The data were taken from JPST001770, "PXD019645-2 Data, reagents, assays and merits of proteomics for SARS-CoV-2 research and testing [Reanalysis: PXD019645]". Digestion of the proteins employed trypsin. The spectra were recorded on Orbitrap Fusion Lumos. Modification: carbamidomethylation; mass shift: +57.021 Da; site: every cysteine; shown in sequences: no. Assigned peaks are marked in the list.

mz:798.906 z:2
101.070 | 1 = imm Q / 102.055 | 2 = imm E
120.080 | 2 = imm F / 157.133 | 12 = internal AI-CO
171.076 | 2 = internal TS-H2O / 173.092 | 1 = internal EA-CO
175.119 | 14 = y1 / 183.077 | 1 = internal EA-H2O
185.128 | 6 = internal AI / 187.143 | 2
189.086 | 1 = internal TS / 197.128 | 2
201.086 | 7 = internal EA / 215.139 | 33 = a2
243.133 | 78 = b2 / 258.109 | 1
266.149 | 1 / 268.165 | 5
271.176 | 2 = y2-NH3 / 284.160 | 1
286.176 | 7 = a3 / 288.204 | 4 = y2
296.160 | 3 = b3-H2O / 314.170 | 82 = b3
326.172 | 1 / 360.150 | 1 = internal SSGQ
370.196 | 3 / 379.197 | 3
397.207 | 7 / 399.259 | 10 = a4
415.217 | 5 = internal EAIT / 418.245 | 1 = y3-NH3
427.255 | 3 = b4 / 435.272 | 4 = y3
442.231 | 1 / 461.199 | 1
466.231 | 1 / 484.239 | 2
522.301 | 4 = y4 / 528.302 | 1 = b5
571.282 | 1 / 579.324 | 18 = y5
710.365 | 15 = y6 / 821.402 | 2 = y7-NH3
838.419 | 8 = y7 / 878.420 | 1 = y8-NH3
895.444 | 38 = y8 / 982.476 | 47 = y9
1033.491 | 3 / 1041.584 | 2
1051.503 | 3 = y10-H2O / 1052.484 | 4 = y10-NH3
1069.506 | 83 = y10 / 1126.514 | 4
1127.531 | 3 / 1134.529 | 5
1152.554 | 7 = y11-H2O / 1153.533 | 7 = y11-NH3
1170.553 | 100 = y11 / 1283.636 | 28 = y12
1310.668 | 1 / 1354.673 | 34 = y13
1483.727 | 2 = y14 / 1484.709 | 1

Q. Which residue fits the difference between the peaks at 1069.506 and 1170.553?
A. They sit 101.047 apart, and that matches threonine (T) (residue mass 101.048).

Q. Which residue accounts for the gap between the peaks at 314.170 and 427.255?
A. The spacing of 113.085 matches leucine or isoleucine (L/I), whose residue mass is 113.084.

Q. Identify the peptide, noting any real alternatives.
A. IEAITSSGQMGSFIR
Conf.: high
Competing matches: none

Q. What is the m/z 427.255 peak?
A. Ion b4 is the peak at m/z 427.255: the first 4 residues (IEAI), charge 1+.

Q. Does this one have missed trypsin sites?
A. Zero missed sites.

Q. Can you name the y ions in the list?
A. y1, y2, y3, y4, y5, y6, y7, y8, y9, y10, y11, y12, y13 and y14.